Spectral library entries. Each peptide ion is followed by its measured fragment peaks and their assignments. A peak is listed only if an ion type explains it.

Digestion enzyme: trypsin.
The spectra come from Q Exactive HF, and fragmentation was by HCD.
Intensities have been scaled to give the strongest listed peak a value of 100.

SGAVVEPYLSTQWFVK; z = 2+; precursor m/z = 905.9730
[
129.102 : 6.6 [y1-H2O]
136.075 : 8.8 [Y immonium]
145.060 : 12.5 [b2]
147.112 : 11.5 [y1]
171.076 : 8.5 [internal ST-H2O]
183.113 : 12.2 [internal LS-H2O]
189.088 : 6.3 [internal ST]
199.142 : 7.7 [internal VV]
201.124 : 18.3 [internal LS]
216.098 : 60.3 [b3]
228.135 : 13.4 [internal GAV]
229.118 : 15.7 [internal VE]
233.128 : 10.9 [internal PY-CO]
261.124 : 13.3 [internal PY]
287.171 : 30.5 [a4]
297.156 : 14.3 [b4-H2O]
315.166 : 66.7 [b4]
374.208 : 8.9 [internal PYL]
393.250 : 6.4 [y3]
414.235 : 17.9 [b5]
579.328 : 14.9 [y4]
808.431 : 9.1 [y6]
895.475 : 26.4 [y7]
897.455 : 29.0 [precursor-NH3++]
1008.554 : 18.7 [y8]
1268.667 : 100.0 [y10]
1397.705 : 28.6 [y11]
1496.777 : 12.5 [y12]
]
Reliability: 99%

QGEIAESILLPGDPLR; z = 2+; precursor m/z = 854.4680
[
169.061 : 5.9 [b2-NH3]
175.118 : 7.3 [y1]
186.087 : 9.5 [b2]
297.119 : 11.8 [b3-H2O]
298.104 : 8.5 [b3-NH3]
314.172 : 6.2 [internal EIA]
315.129 : 40.2 [b3]
383.192 : 10.7 [internal LPGD]
385.255 : 100.0 [y3]
410.204 : 9.5 [b4-H2O]
411.188 : 18.3 [b4-NH3]
428.213 : 6.0 [b4]
482.226 : 17.8 [b5-NH3]
654.357 : 91.9 [y6]
767.441 : 40.1 [y7]
880.523 : 54.1 [y8]
923.491 : 8.6 [b9-H2O]
993.616 : 15.5 [y9]
1080.643 : 42.7 [y10]
1209.680 : 29.6 [y11]
1280.718 : 42.8 [y12]
1393.797 : 14.9 [y13]
]
Reliability: 99%